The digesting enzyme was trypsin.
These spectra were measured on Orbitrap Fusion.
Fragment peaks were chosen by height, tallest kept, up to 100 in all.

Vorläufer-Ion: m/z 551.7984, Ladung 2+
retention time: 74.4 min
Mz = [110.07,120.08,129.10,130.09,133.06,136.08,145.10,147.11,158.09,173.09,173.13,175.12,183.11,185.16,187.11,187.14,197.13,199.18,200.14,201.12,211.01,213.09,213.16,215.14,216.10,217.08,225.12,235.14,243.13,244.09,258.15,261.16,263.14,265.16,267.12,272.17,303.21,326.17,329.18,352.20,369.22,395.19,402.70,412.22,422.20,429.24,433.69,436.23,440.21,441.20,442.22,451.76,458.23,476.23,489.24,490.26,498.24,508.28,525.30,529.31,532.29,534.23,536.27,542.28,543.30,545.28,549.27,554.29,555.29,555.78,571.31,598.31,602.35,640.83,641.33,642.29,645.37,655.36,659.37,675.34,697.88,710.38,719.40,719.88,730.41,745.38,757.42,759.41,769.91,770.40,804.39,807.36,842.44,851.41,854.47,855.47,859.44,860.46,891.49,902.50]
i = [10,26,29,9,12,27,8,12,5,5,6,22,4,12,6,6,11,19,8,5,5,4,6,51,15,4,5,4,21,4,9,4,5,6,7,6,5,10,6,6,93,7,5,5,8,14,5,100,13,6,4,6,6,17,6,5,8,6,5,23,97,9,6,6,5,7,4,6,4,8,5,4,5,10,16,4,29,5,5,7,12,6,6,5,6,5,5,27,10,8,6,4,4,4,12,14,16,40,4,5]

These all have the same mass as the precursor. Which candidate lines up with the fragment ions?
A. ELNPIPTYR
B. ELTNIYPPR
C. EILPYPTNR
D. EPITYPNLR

B - ELTNIYPPR.

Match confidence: very high, 99%
Labelled peaks: 175.12 (y1); 272.17 (y2); 369.22 (y3); 532.29 (y4); 645.37 (y5); 759.41 (y6); 860.46 (y7); 243.13 (b2); 458.23 (b4); 571.31 (b5); 158.09 (y1-17); 352.20 (y3-17); 225.12 (b2-18); 326.17 (b3-18); 440.21 (b4-18); 441.20 (b4-17); 215.14 (a2); 329.18 (int LTN); 136.08 (Imm-Y)